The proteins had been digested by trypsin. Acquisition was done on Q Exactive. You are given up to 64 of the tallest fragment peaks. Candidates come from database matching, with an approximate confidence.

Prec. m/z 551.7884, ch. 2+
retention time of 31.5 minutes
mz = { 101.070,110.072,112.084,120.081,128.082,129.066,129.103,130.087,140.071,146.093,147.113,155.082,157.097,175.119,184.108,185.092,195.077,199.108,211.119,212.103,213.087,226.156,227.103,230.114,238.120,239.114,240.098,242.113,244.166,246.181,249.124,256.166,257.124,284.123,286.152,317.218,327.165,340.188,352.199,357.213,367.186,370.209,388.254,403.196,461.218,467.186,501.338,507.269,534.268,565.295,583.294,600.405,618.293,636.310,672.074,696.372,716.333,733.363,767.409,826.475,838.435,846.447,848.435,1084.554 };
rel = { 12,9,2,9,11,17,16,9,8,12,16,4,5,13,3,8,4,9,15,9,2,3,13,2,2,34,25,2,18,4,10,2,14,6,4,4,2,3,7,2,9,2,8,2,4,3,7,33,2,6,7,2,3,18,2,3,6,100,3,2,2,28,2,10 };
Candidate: QQLPEGFQR [confident, 99%]
Mods: none; Calculated monoisotopic mass: 1101.5567 Da; Backbone bonds with an ion: 5 of 8; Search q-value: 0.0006; Measured neutral mass: 1101.562 Da; Stretches of unproven order: G6-Q8
Annotation: y1+ = 175.12, y4+ = 507.27, y5+ = 636.31, y6+ = 733.36, y6++ = 367.19, y7+ = 846.45, b2+ = 257.12, b3+ = 370.21, y2-NH3+ = 286.15, y6-NH3+ = 716.33, b2-H2O+ = 239.11, b2-NH3+ = 240.10, b3-H2O+ = 352.20, a1+ = 101.07, PE-CO internal = 199.11, PE internal = 227.10, PEG internal = 284.12, LPE internal = 340.19, Imm-F = 120.08
Further peaks fit a co-eluting peptide: QTANSVIAAVK, 2+, precursor 551.32. Ions: y1+ = 147.11, b2+ = 230.11, y2+ = 246.18, y3+ = 317.22, y4+ = 388.25, y5+ = 501.34, y6+ = 600.41